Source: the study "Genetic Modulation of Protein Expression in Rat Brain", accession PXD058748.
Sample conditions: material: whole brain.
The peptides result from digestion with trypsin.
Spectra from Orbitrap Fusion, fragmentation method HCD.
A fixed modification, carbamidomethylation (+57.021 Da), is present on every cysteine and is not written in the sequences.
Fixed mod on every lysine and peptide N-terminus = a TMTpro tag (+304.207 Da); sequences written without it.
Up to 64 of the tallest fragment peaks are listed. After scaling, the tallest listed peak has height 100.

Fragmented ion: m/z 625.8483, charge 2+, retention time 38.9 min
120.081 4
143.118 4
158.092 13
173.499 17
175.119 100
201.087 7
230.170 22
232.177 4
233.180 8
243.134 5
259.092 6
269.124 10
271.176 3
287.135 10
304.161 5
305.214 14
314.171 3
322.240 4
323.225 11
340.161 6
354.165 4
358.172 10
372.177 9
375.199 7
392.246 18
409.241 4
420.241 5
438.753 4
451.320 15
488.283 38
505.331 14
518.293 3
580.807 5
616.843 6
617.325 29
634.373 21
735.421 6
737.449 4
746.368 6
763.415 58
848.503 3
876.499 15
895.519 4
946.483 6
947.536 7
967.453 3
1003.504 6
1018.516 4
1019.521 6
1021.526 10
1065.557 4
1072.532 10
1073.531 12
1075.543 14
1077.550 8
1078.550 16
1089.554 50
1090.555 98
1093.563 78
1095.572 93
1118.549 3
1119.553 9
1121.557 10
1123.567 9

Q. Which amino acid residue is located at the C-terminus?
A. That is arginine (R).

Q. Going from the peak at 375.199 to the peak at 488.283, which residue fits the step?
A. Observed difference: 113.084. Matching residue: leucine or isoleucine (L/I). Residue mass: 113.084.

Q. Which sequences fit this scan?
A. SIEEIAER (very high)

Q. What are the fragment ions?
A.
* 158.092 = y(1)-NH3
* 175.119 = y(1)
* 287.135 = y(2)-NH3
* 304.161 = y(2)
* 305.214 = intact tag
* 314.171 = EIA internal
* 354.165 = IEE-H2O internal
* 358.172 = y(3)-NH3
* 372.177 = IEE internal
* 375.199 = y(3)
* 392.246 = b(1)
* 488.283 = y(4)
* 505.331 = b(2)
* 616.843 = precursor-H2O^2
* 617.325 = y(5)
* 634.373 = b(3)
* 735.421 = a(4)
* 746.368 = y(6)
* 763.415 = b(4)
* 848.503 = a(5)
* 876.499 = b(5)
* 947.536 = b(6)

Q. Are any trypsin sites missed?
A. No.